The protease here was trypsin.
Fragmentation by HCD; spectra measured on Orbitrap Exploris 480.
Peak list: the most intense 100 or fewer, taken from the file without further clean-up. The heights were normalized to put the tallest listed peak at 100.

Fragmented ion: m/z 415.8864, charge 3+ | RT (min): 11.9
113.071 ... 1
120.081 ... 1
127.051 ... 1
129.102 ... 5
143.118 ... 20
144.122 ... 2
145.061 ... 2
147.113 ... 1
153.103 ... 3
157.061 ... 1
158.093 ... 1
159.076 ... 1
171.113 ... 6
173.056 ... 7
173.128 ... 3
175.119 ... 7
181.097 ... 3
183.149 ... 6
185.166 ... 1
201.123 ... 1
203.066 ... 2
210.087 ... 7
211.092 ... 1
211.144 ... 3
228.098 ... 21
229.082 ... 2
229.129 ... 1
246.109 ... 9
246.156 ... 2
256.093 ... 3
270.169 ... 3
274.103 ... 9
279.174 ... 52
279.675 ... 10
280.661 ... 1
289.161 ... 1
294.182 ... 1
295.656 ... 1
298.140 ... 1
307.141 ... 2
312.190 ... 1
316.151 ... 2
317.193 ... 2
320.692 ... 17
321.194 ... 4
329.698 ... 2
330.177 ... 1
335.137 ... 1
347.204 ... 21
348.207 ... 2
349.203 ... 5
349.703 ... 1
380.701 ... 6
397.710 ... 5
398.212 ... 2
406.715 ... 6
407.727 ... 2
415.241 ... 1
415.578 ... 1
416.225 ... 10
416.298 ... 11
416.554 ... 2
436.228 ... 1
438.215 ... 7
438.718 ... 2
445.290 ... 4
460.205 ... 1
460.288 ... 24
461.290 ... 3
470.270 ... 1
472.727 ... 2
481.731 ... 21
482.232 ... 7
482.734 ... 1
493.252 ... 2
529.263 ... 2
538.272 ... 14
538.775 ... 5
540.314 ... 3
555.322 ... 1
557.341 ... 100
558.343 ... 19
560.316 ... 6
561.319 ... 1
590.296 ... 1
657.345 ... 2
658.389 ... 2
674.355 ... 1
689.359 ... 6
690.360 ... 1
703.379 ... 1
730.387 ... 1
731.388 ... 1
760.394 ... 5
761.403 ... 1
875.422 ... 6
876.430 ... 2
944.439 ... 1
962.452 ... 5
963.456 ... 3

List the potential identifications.
AVLSDAEDKAAR (confidence 0.99)

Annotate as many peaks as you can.
143.12	a2
144.12	a2 isotope
153.10	b2-H2O
158.09	y1-NH3
171.11	b2
175.12	y1
229.13	y2-NH3
246.16	y2
280.66	y5++
298.14	LSD-H2O internal
316.15	LSD internal
317.19	y3
380.70	y7++
438.22	y8++
438.72	y8++ isotope
445.29	y4
472.73	y9-H2O++
481.73	y9++
482.23	y9++ isotope
482.73	y9++ 2nd isotope
529.26	y10-H2O++
538.27	y10++
538.78	y10++ isotope
560.32	y5
561.32	y5 isotope
689.36	y6
690.36	y6 isotope
760.39	y7
761.40	y7 isotope
875.42	y8
876.43	y8 isotope
944.44	y9-H2O
962.45	y9
963.46	y9 isotope
Probably co-isolated: DGTPLTAR/2 at m/z 415.72, with b2 173.06, b3 274.10, y3 347.20, y4 460.29, y5 557.34, y6 658.39